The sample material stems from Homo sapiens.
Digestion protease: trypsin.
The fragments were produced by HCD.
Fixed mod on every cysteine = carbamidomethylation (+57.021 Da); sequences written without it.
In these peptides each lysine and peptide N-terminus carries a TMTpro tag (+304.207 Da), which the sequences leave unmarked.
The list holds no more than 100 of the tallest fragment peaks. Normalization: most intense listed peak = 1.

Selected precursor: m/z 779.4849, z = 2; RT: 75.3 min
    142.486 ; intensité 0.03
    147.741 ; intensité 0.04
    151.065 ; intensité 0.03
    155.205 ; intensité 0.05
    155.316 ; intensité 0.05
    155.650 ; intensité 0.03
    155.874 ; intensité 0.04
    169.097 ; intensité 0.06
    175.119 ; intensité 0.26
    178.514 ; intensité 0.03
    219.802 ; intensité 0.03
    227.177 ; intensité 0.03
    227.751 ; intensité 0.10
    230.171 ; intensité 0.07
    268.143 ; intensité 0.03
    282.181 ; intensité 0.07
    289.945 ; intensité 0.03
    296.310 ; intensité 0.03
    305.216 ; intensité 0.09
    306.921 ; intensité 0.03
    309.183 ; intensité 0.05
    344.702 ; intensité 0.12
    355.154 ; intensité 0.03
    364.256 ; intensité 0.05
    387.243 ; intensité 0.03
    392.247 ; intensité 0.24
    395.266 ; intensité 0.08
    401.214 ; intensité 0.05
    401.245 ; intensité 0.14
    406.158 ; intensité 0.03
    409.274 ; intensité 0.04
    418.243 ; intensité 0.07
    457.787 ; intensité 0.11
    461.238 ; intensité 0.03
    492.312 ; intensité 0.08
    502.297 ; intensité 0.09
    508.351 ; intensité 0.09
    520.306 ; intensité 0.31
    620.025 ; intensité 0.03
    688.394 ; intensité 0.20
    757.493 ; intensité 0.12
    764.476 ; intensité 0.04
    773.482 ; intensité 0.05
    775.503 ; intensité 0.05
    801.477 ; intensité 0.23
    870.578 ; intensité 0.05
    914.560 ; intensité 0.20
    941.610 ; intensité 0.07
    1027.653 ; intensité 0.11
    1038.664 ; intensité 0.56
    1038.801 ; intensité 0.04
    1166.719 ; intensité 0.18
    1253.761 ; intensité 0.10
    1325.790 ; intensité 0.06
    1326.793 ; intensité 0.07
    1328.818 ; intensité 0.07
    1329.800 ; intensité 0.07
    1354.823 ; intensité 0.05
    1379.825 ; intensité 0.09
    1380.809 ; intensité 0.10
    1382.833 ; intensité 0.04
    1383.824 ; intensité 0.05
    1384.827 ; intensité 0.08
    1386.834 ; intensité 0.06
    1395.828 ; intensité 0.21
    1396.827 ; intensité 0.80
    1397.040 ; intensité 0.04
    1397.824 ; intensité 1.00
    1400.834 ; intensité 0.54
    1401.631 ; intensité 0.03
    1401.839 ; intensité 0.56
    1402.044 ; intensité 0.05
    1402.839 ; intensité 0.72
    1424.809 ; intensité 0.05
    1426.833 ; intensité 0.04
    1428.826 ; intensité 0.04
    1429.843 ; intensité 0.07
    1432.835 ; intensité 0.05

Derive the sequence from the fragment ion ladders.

A precursor at m/z 779.4849 with charge 2+ means a neutral mass of 1556.955 Da.

With water plus a proton (19.018) as the starting point, the y ladder from the C-terminus reads:
y1 175.119: +156.101 = R
y 418.243: +243.124 = a gap, perhaps R + S
y 757.493: +339.250 = an unresolved gap
y 870.578: +113.085 = L/I
y 941.610: +71.032 = A
y 1038.664: +97.054 = P
y 1166.719: +128.055 = Q
The last y ion falls 391.24 short of MH+, which corresponds to S with the terminal +304.21

b-ion series, N-terminus onward, starting at 1.007 (a proton):
b1 392.247: +391.240 = S with the terminal +304.21
b2 520.306: +128.059 = Q
b4 688.394: +168.088 = a gap, perhaps A + P
b5 801.477: +113.083 = L/I
b6 914.560: +113.083 = L/I
b7 1027.653: +113.093 = L/I

Joining the ladders at b 1027.653 and y 418.243: 113.07 = L/I

So far the sequence reads SQPALLLL(243.124 Da)R, with masses in place of the unread parts. L is written for L/I.

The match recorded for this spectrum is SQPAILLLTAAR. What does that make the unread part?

243.124 Da is TAA, whose residues add up to 243.122.
Whole peptide: calculated 1556.957 Da, measured 1556.955.

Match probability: 99%
Peak labels:
  175.119 y1
  418.243 y4
  757.493 y7
  870.578 y8
  941.610 y9
  1038.664 y10
  1166.719 y11
  392.247 b1
  520.306 b2
  688.394 b4
  801.477 b5
  914.560 b6
  1027.653 b7
  401.214 y4-NH3
  502.297 b2-H2O
  364.256 a1
  492.312 a2
  773.482 a5
  282.181 int. PAI
  395.266 int. PAIL
  508.351 int. PAILL
  305.216 intact tag